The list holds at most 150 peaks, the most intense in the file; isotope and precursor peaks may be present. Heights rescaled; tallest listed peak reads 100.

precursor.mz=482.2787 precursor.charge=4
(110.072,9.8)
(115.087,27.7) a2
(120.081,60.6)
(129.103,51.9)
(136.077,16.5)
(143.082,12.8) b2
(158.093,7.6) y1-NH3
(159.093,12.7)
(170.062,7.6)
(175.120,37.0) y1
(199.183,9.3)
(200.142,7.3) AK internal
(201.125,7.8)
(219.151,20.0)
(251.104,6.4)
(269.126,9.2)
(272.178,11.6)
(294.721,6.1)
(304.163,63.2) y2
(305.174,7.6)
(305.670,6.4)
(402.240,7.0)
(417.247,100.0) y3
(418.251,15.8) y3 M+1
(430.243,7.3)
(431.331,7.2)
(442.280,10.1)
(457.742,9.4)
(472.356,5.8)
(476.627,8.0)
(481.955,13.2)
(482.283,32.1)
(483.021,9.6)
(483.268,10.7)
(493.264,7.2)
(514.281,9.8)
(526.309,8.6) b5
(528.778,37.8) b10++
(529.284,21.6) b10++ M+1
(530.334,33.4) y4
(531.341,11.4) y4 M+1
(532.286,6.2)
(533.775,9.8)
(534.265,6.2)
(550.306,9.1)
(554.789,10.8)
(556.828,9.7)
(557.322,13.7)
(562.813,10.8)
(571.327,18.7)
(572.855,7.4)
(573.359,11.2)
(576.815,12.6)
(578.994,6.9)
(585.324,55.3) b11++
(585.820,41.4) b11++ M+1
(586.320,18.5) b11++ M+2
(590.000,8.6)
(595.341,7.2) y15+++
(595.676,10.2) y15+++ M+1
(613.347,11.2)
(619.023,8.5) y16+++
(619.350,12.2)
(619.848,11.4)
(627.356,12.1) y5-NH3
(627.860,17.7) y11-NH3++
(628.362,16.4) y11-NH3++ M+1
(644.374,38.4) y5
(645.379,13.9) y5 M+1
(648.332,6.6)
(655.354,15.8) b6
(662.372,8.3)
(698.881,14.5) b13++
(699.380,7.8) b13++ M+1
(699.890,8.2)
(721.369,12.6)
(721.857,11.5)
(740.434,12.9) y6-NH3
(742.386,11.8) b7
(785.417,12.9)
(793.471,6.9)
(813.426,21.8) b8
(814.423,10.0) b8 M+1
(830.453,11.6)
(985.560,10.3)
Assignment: AAIRNESAKDLLNLLER 0.99
PTMs: none; Chemical formula: C82H144N26O27; Calculated mass: 1925.0694 Da; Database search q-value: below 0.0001; Protein's organism: Acididesulfobacillus acetoxydans; Measured neutral mass: 1925.086 Da; Order taken from the database: I3-N5, K9-D10

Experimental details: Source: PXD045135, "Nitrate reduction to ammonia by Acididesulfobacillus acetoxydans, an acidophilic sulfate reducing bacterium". Sample organism: Acididesulfobacillus acetoxydans. Conditions of this sample: strain: DSM 29876; material: cells; medium: anoxic basal medium with glycerol and yeast extract; time: mid-exponential phase; treatment: sulfate as electron acceptor (20 mM sulfate). The proteins were cleaved with trypsin. Recorded with HCD fragmentation (instrument: Orbitrap Exploris 480).